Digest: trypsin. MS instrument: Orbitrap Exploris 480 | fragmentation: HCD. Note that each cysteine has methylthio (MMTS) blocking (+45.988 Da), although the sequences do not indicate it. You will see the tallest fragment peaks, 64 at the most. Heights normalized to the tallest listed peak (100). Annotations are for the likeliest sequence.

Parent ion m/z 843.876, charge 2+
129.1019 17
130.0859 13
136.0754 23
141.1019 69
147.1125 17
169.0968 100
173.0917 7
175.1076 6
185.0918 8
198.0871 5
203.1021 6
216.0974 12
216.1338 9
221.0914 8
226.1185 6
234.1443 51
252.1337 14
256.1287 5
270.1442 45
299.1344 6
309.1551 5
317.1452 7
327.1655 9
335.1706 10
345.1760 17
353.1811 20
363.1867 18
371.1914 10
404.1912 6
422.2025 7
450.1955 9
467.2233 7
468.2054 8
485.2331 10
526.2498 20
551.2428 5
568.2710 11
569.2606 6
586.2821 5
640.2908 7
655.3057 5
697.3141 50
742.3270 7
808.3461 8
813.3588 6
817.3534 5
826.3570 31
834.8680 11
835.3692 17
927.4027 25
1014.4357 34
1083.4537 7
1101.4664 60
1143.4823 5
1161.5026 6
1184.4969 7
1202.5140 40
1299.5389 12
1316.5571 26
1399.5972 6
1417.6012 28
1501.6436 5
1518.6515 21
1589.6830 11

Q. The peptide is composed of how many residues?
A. A total of 16 residues.

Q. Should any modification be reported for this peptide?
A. None.

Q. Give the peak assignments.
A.
147.1125,y1
234.1443,y2
363.1867,y3
526.2498,y4
640.2908,y5
697.3141,y6
826.3570,y7
927.4027,y8
1014.4357,y9
1101.4664,y10
551.2428,y10²⁺
1202.5140,y11
1316.5571,y12
1417.6012,y13
1518.6515,y14
1589.6830,y15
169.0968,b2
270.1442,b3
371.1914,b4
485.2331,b5
586.2821,b6
1161.5026,b12
129.1019,y1-H2O
130.0859,y1-NH3
216.1338,y2-H2O
345.1760,y3-H2O
808.3461,y7-H2O
1083.4537,y10-H2O
1184.4969,y11-H2O
1299.5389,y12-NH3
1399.5972,y13-H2O
252.1337,b3-H2O
353.1811,b4-H2O
467.2233,b5-H2O
468.2054,b5-NH3
568.2710,b6-H2O
569.2606,b6-NH3
655.3057,b7-H2O
1143.4823,b12-H2O
141.1019,a2
834.8680,parent-H2O²⁺
835.3692,parent-NH3²⁺
173.0917,int. AT
175.1076,int. TT-CO
185.0918,int. TT-H2O
198.0871,int. TN-H2O
203.1021,int. TT
216.0974,int. TN
299.1344,int. TTN-H2O
317.1452,int. TTN
136.0754,immonium Y

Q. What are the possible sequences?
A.
1. PATTNTSSTEGNYESK 99%

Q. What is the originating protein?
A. IST1-like protein (AXG93_2528s1700, A0A176WPP9), residues 371 to 386 (other genes whose proteins hold it: 1).

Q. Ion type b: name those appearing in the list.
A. b2, b3, b4, b5, b6 and b12.